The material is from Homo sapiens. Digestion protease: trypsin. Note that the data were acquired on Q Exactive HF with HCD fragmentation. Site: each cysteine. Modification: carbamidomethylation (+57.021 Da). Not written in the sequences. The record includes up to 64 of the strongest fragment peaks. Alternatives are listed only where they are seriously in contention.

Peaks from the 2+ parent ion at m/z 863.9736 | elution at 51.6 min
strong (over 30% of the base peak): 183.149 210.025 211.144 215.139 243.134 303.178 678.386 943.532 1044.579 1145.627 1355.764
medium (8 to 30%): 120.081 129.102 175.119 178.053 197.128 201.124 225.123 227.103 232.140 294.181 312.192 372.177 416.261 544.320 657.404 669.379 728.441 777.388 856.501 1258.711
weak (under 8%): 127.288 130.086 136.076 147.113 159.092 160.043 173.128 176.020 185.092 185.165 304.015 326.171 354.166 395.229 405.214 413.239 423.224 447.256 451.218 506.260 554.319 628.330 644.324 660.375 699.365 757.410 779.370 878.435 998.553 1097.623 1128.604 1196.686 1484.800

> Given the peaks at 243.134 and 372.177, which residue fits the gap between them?
Gap 129.043: glutamate (E), residue mass 129.043.

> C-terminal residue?
Arginine, i.e. R.

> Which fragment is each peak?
{"175.119": "y1 +R", "232.140": "y2 +G", "303.178": "y3 +A", "416.261": "y4 +I", "544.320": "y5 +Q", "657.404": "y6 +L", "728.441": "y7 +A", "856.501": "y8 +Q", "943.532": "y9 +S", "1044.579": "y10 +T", "1145.627": "y11 +T", "1258.711": "y12 +I", "1355.764": "y13 +P", "678.386": "y13 2+", "1484.800": "y14 +E", "243.134": "b2 +EL", "372.177": "b3 +E", "1128.604": "y11-NH3", "669.379": "y13-H2O 2+", "225.123": "b2-H2O", "354.166": "b3-H2O", "451.218": "b4-H2O", "215.139": "a2", "183.149": "int(PI-CO)", "211.144": "int(PI)", "227.103": "int(EP)", "294.181": "int(PIT-H2O)", "312.192": "int(PIT)", "413.239": "int(PITT)", "628.330": "int(PITTSQ)"}

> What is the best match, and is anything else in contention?
- ELEPITTSQALQIAGR - 0.99

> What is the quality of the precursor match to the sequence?
A theoretical m/z of 863.9703 puts the error at +3.8 ppm.

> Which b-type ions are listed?
b2 and b3.

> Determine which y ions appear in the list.
y1, y2, y3, y4, y5, y6, y7, y8, y9, y10, y11, y12, y13 and y14.